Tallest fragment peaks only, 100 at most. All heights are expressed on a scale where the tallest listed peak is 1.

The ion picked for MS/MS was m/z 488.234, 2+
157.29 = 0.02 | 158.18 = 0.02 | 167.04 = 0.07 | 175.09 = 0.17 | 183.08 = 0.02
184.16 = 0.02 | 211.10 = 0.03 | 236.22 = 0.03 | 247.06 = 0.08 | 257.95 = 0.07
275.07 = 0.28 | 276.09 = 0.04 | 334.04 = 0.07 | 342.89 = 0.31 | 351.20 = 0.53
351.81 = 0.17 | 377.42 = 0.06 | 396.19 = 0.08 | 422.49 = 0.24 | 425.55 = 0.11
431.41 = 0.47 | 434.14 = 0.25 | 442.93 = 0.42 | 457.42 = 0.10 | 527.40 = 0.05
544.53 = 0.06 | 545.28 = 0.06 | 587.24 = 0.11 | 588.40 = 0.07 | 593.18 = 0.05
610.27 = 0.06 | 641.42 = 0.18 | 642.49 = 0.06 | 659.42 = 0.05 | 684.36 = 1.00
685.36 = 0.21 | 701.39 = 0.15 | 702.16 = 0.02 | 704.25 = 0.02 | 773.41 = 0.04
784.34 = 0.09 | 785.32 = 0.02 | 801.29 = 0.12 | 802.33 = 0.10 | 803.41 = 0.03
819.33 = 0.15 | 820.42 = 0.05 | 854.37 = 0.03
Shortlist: no peptide assigned
Observed mass: 974.453 Da

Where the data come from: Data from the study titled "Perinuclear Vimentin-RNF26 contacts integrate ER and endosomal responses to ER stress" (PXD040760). The analysed material came from Homo sapiens. Conditions of this sample: material: gel band from GST pull-down; extract: in-gel tryptic digest of silver-stained SDS-PAGE band. Digestion of the proteins employed trypsin. Fragmentation: CID; instrument: LTQ FT Ultra. Fragments were measured at unit resolution, so match them within 0.5 m/z.